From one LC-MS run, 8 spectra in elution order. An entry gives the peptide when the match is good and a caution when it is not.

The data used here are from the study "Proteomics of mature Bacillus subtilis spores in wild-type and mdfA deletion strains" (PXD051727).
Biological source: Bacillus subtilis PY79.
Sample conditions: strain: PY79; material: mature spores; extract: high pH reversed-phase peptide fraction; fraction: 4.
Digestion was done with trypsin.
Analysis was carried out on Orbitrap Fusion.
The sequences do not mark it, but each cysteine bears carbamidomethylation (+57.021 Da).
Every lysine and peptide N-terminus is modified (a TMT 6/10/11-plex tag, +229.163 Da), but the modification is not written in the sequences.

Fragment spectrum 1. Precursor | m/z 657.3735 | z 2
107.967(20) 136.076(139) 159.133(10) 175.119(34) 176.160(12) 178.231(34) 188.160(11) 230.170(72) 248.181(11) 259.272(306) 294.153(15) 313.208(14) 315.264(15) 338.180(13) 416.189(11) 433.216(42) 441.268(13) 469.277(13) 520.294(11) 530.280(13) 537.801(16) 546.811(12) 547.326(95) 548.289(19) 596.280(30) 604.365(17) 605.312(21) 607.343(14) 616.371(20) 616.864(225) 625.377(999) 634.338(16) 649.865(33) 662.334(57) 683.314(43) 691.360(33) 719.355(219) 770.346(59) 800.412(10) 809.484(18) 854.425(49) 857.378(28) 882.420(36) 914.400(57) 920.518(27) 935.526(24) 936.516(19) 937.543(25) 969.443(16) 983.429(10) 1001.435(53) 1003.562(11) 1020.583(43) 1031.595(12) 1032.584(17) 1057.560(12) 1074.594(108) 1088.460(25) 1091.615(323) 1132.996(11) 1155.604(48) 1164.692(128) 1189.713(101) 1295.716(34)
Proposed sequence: M(ox)QGYGKR (confidence 90%)
Formula: C51[13C]8H98N14[15N]2O15S | Precursor mass error: -0.2 ppm
Fragment ions: y1 at 175.12 | y5 at 809.48 | y6 at 937.54 | y6^2+ at 469.28 | y6-NH3 at 920.52 | b2-CH4SO at 441.27 | prec-CH4SO^2+ at 625.38 | Imm-Y at 136.08 | intact tag at 230.17
Likely interfering peptide: GSSSGGGYSSGSSSYGSGGR, 3+, precursor 657.29. Ions: y5 at 433.22 | b4 at 548.29 | y6 at 596.28 | b5 at 605.31 | b6 at 662.33 | y7 at 683.31 | b7 at 719.36 | y8 at 770.35 | y9 at 857.38 | b8 at 882.42 | y10 at 914.40 | b9 at 969.44 | y11 at 1001.44 | y12 at 1088.46

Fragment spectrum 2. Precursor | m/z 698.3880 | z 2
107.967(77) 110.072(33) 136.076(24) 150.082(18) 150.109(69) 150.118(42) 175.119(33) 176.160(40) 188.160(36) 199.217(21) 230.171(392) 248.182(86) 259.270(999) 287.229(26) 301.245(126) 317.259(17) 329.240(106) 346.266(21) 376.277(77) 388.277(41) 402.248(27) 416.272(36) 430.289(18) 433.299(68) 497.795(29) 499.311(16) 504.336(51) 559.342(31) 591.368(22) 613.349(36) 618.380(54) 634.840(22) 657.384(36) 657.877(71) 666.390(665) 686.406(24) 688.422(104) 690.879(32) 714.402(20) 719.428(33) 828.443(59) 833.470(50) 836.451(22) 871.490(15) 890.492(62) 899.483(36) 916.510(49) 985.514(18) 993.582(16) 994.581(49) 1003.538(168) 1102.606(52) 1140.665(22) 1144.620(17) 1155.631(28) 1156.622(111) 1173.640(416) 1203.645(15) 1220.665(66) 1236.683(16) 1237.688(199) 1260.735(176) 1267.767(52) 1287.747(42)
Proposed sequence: VSM(ox)NTNAGK (confidence 90%)
Formula: C52[13C]8H104N14[15N]2O19S | Precursor mass error: +1.5 ppm
Fragment ions: y1 at 376.28 | y2 at 433.30 | y3 at 504.34 | y4 at 618.38 | y5 at 719.43 | y6 at 833.47 | b1 at 329.24 | b2 at 416.27 | y7-CH4SO at 916.51 | y8-CH4SO at 1003.54 | b3-CH4SO at 499.31 | b4-CH4SO at 613.35 | b5-CH4SO at 714.40 | b6-CH4SO at 828.44 | b7-CH4SO at 899.48 | a1 at 301.25 | a2 at 388.28 | prec-CH4SO^2+ at 666.39 | intact tag at 230.17

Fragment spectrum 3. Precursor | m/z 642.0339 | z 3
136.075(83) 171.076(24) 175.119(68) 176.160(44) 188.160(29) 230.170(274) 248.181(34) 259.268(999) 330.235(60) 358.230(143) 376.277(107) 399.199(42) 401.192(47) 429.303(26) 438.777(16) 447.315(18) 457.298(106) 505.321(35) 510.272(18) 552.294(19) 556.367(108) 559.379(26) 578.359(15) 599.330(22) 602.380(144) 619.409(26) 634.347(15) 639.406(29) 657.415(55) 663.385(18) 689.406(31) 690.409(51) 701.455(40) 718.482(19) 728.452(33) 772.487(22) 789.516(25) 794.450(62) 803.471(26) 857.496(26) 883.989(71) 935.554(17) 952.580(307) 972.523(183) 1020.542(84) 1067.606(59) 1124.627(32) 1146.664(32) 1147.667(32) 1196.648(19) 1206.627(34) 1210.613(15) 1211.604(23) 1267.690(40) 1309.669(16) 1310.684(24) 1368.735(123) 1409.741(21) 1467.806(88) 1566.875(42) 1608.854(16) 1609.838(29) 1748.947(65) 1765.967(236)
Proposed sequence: QVVTAEDYAVSKR (confidence 99%)
Formula: C79[13C]8H144N20[15N]2O26 | Precursor mass error: -1.7 ppm
Fragment ions: y1 at 175.12 | y3 at 619.41 | y4 at 718.48 | y5 at 789.52 | y6 at 952.58 | y7 at 1067.61 | y8 at 1196.65 | y9 at 1267.69 | y9^2+ at 634.35 | y10 at 1368.74 | y11 at 1467.81 | y12 at 1566.88 | b1 at 358.23 | b2 at 457.30 | b3 at 556.37 | b4 at 657.42 | b5 at 728.45 | b6 at 857.50 | b7 at 972.52 | b9 at 1206.63 | y3-NH3 at 602.38 | y4-NH3 at 701.46 | y5-NH3 at 772.49 | y6-NH3 at 935.55 | b4-H2O at 639.41 | a1 at 330.24 | a2 at 429.30 | Imm-Y at 136.08 | intact tag at 230.17

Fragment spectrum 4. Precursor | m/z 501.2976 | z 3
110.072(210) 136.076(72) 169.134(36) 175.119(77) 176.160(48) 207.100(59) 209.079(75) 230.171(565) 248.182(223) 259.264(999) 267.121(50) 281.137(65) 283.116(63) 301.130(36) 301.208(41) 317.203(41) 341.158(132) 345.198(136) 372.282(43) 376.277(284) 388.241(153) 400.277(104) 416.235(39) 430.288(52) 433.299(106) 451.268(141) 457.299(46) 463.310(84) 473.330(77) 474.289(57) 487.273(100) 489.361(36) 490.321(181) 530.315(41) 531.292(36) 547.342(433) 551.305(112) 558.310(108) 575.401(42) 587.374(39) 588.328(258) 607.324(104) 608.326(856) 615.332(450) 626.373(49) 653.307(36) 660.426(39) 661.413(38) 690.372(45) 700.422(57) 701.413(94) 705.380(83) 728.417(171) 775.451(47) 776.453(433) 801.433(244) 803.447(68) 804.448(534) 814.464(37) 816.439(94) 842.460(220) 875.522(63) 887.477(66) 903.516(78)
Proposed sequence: ALM(ox)EVLHSK (confidence 90%)
Formula: C61[13C]8H118N14[15N]2O18S | Precursor mass error: -2.0 ppm
Fragment ions: y1 at 376.28 | y2 at 463.31 | b1 at 301.21 | b4 at 690.37 | b4-CH4SO at 626.37 | Imm-H at 110.07 | intact tag at 230.17

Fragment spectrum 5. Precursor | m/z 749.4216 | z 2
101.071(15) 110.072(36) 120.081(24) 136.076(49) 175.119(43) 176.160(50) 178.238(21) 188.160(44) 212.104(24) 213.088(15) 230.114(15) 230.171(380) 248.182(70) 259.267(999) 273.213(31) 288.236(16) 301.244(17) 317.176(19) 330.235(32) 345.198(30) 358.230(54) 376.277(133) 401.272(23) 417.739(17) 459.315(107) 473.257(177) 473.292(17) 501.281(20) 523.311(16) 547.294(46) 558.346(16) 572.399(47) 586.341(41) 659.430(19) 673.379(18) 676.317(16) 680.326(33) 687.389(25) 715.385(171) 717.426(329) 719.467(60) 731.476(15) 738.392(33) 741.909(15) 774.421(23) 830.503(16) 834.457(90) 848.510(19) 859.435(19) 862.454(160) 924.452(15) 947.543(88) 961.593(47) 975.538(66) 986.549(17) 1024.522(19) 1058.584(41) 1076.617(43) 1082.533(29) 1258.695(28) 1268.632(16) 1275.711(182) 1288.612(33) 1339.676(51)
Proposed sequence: QDLEFIM(ox)K (confidence 99%)
Formula: C62[13C]8H114N12[15N]2O19S | Precursor mass error: -1.9 ppm
Fragment ions: y1 at 376.28 | y2 at 523.31 | b1 at 358.23 | b2 at 473.26 | b3 at 586.34 | b4 at 715.39 | b5 at 862.45 | b6 at 975.54 | y2-CH4SO at 459.32 | y3-CH4SO at 572.40 | y4-CH4SO at 719.47 | y5-CH4SO at 848.51 | y6-CH4SO at 961.59 | y7-CH4SO at 1076.62 | a1 at 330.24 | a3 at 558.35 | a4 at 687.39 | a5 at 834.46 | a6 at 947.54 | prec-CH4SO^2+ at 717.43 | Imm-Q at 101.07 | Imm-F at 120.08 | intact tag at 230.17
Likely interfering peptide: SVEQTYSWLR, 2+, precursor 749.40. Ions: y1 at 175.12 | b4 at 673.38 | b5 at 774.42 | b7 at 1024.52 | y8 at 1082.53

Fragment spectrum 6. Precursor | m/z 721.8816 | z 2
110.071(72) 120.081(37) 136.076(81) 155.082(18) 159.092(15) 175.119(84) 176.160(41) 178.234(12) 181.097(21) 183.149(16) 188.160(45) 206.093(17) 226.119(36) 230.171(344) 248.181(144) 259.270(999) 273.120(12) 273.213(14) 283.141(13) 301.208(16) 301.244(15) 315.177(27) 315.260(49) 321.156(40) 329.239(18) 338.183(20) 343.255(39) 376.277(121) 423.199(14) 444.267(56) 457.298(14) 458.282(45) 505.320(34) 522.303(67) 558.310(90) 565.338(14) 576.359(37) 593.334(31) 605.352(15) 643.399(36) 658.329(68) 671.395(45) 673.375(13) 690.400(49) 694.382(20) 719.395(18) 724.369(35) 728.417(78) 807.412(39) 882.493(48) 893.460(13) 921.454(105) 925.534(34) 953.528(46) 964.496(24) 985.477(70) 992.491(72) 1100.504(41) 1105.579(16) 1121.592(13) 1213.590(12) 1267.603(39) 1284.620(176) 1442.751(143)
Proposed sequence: LNFDSNALYR as its M+1 isotope (confidence 60%)
Fragment ions: y1 at 175.12 | y2 at 338.18 | y4 at 522.30 | y8 at 985.48 | b1 at 343.26 | b2 at 457.30 | b4 at 719.40 | y2-NH3 at 321.16 | a1 at 315.26 | Imm-F at 120.08 | Imm-Y at 136.08 | intact tag at 230.17

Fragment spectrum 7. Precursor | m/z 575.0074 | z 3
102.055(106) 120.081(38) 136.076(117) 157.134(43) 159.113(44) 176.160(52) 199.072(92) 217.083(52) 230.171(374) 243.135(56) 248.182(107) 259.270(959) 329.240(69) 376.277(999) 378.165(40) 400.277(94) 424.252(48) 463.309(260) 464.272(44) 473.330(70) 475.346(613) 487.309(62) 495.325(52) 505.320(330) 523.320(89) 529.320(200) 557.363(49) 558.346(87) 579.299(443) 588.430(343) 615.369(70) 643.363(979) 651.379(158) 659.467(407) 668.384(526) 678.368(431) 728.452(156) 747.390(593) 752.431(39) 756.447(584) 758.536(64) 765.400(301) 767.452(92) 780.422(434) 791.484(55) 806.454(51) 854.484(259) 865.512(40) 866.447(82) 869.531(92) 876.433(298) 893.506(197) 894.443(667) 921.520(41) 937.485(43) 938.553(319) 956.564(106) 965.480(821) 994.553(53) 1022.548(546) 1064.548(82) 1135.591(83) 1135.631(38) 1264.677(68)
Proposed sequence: AYDVSEAVALVK (confidence 99%)
Formula: C73[13C]8H133N15[15N]2O23 | Precursor mass error: +2.0 ppm
Fragment ions: y1 at 376.28 | y2 at 475.35 | y3 at 588.43 | y4 at 659.47 | y5 at 758.54 | b2 at 464.27 | b3 at 579.30 | b4 at 678.37 | b5 at 765.40 | b6 at 894.44 | b7 at 965.48 | b8 at 1064.55 | b9 at 1135.59 | b5-H2O at 747.39 | b6-H2O at 876.43 | a6 at 866.45 | a7 at 937.49 | int(SE-H2O) at 199.07 | int(SE) at 217.08 | int(YDV) at 378.17 | Imm-E at 102.06 | Imm-Y at 136.08 | intact tag at 230.17

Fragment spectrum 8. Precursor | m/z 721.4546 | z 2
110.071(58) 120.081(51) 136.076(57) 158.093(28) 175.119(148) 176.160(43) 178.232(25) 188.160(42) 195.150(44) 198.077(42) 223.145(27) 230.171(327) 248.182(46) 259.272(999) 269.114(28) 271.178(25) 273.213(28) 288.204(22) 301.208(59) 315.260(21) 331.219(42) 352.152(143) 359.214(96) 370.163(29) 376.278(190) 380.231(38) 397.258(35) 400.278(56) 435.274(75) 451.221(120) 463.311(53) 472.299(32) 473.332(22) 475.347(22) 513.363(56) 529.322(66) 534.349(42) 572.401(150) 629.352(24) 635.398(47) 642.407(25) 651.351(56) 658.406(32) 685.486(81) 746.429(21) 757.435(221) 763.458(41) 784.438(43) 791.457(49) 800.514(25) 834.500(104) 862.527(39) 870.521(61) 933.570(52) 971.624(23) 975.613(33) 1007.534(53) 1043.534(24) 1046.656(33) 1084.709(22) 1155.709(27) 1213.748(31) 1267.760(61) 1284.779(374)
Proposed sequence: ELGIDLPVK (confidence 99%)
Formula: C61[13C]8H118N12[15N]2O18 | Precursor mass error: -0.8 ppm
Fragment ions: y1 at 376.28 | y2 at 475.35 | y3 at 572.40 | y4 at 685.49 | y5 at 800.51 | b1 at 359.21 | b2 at 472.30 | b3 at 529.32 | b4 at 642.41 | b5 at 757.44 | b6 at 870.52 | a1 at 331.22 | intact tag at 230.17
Likely interfering peptide: AVLYDTDFLR, 2+, precursor 721.40. Ions: y1 at 175.12 | y2 at 288.20 | b2 at 400.28 | y3 at 435.27 | b3 at 513.36 | y5 at 651.35 | b5 at 791.46 | b7 at 1007.53